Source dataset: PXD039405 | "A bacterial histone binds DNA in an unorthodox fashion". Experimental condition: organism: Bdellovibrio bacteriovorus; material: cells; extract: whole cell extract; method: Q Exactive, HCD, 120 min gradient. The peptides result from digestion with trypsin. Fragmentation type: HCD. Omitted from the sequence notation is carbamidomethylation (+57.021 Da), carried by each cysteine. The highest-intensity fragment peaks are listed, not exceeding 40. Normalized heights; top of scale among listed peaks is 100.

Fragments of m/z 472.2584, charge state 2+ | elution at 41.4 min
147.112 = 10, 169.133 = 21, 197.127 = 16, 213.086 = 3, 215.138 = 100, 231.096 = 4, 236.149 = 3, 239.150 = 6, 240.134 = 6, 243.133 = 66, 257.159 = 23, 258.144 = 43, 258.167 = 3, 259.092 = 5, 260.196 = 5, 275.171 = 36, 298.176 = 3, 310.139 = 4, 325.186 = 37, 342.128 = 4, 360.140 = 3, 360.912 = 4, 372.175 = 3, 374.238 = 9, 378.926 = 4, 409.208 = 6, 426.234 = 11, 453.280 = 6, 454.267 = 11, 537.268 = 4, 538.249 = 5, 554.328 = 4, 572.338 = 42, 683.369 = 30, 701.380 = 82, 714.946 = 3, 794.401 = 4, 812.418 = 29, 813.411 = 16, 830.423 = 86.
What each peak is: 147.11 is y1 +K, 275.17 is y2 +Q, 374.24 is y3 +V, 236.15 is y4++ +P, 572.34 is y5 +T, 701.38 is y6 +E, 830.42 is y7 +E, 243.13 is b2 +IE, 372.18 is b3 +E, 257.16 is y2-H2O, 258.14 is y2-NH3, 453.28 is y4-H2O, 454.27 is y4-NH3, 554.33 is y5-H2O, 683.37 is y6-H2O, 812.42 is y7-H2O, 215.14 is a2, 169.13 is PV-CO internal, 197.13 is PV internal, 213.09 is ET-H2O internal, 231.10 is ET internal, 259.09 is EE internal, 298.18 is TPV internal, 325.19 is PVQ internal, 342.13 is EET-H2O internal, 360.14 is EET internal, 426.23 is TPVQ internal
Peptide: IEETPVQK
Confidence in the match: 99%
Competing matches: none
Theoretical neutral mass: 942.5022 Da
Mass error: +0.0 ppm
Intensity explained: 91%
Bonds covered: 7 of 7
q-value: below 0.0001
From protein: Lon protease 2 (lon2, Q6MGP8)
Position in protein: 120-127
Protein's organism: Bdellovibrio bacteriovorus
Order not fixed by the main ion series: none